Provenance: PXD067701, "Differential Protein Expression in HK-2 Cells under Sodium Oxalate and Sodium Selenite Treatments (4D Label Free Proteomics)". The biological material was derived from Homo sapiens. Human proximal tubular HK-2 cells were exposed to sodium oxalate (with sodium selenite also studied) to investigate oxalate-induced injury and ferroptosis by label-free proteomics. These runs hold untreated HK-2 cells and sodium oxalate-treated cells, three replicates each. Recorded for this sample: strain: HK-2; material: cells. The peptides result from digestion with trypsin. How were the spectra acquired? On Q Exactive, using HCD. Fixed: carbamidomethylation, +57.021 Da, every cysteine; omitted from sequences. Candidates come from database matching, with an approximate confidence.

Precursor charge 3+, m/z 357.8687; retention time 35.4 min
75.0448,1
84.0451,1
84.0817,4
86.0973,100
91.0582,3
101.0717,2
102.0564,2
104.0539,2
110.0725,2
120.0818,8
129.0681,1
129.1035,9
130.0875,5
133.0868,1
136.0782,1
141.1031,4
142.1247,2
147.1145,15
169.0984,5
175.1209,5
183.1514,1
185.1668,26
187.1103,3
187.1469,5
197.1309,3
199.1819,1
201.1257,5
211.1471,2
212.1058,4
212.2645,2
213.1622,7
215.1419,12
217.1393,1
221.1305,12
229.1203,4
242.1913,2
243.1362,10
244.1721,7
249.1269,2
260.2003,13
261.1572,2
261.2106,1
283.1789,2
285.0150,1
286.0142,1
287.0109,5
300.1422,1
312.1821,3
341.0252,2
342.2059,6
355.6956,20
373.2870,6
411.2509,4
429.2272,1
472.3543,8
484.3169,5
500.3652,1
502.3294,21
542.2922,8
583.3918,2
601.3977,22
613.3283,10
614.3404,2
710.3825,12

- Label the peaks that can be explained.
  * 175.1209 = y1 +R
* 312.1821 = y2 +H
* 411.2509 = y3 +V
* 542.2922 = y4 +M
* 613.3283 = y5 +A
* 710.3825 = y6 +P
* 355.6956 = y6++
* 429.2272 = y7++ +F
* 215.1419 = b2 +IT
* 197.1309 = b2-H2O
* 187.1469 = a2
* 141.1031 = PA-CO internal
* 169.0984 = PA internal
* 221.1305 = TF-CO internal
* 249.1269 = TF internal
* 300.1422 = PAM internal
* 86.0973 = imm. L/I
* 104.0539 = imm. M
* 110.0725 = imm. H
* 120.0818 = imm. F

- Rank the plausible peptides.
  ITFPAMVHR, 99%

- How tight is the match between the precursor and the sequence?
  Theoretical m/z 357.8638; mass error +13.7 ppm.

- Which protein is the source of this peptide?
  DNA-directed RNA polymerase I subunit RPA1 (POLR1A, O95602), residues 225 to 233.

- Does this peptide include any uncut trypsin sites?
  None.

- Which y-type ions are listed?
  y1, y2, y3, y4, y5, y6 and y7.